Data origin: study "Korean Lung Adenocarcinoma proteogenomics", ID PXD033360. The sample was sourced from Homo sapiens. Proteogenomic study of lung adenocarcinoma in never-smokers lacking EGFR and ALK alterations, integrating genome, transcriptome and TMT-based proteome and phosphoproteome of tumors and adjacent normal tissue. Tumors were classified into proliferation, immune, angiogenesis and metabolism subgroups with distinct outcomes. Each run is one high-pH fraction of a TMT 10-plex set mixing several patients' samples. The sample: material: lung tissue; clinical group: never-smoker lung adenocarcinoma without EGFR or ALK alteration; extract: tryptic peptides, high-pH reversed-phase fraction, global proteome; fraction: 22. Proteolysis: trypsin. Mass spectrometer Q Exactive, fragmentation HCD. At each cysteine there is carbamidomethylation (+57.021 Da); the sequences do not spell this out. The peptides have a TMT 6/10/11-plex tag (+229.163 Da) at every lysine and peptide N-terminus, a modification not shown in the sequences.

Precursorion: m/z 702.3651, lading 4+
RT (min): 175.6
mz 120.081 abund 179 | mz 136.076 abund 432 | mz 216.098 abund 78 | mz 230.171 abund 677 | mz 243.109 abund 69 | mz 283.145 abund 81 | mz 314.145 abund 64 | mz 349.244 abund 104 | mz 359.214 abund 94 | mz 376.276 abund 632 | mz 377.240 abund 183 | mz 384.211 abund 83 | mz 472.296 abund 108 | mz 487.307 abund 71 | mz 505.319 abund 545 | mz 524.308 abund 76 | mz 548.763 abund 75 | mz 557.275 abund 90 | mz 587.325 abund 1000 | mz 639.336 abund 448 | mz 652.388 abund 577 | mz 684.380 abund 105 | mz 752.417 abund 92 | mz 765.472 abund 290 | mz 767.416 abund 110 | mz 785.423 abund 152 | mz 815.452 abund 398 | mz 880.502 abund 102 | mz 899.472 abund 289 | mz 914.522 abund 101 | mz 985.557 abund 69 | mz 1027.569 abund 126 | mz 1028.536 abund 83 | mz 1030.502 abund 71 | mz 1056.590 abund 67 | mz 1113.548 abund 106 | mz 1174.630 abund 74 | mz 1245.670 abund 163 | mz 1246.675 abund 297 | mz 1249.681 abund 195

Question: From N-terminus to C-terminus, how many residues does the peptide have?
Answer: Peptide length = 20 residues.

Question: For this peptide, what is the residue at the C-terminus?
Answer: Lysine, symbol K.

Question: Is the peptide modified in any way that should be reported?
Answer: The answer is no.

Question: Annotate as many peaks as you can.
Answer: [(120.081, "imm(F)"), (136.076, "imm(Y)"), (216.098, "int. TN"), (230.171, "cleaved tag"), (243.109, "int. NQ"), (314.145, "int. NQA"), (359.214, "b1"), (376.276, "y1"), (472.296, "b2"), (487.307, "y2-H2O"), (505.319, "y2"), (587.325, "b3"), (652.388, "y3"), (684.380, "b4"), (767.416, "b5-H2O"), (785.423, "b5"), (815.452, "y4"), (899.472, "b6"), (914.522, "y5"), (985.557, "y6"), (1030.502, "b7"), (1056.590, "y7"), (1113.548, "b8-H2O")]

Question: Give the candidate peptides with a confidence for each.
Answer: ELDPTNMTYITNQAAVYFEK (prob. 0.99)

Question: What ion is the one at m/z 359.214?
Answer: At m/z 359.214 the ion is b1, which denotes the first residue (E), charge 1+.

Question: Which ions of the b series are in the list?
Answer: b1, b2, b3, b4, b5, b6 and b7.

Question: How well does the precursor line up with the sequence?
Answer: theoretical_mz=702.3648; error=+0.4 ppm.

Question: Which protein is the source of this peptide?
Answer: Stress-induced-phosphoprotein 1 (STIP1, P31948), residues 253 to 272.